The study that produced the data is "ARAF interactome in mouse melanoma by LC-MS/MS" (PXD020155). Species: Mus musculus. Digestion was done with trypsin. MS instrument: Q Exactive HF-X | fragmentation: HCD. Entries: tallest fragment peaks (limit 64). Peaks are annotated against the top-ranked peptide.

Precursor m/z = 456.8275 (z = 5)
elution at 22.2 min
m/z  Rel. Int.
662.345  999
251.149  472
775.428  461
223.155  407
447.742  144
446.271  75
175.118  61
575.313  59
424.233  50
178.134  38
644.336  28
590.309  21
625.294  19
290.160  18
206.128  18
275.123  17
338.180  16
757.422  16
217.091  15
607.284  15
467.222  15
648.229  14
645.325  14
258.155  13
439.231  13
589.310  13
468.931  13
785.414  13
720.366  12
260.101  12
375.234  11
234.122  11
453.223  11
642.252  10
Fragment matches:
* 468.931 = y11^3+
* 275.123 = b2
* 260.101 = b4^2+
* 648.229 = b5
* 453.223 = precursor-18^5+
Putative peptide: HHEDEIDHHSKEIERLQK
Confidence: 60%
Close rivals: something else [40%]
Probably co-isolated: HLSEASIR, 2+, precursor 456.75. Ions: y1 175.118, b2 251.149, b3 338.180, y3 375.234, y4 446.271, b4 467.222, y5 575.313, b6 625.294, y6 662.345, y7 775.428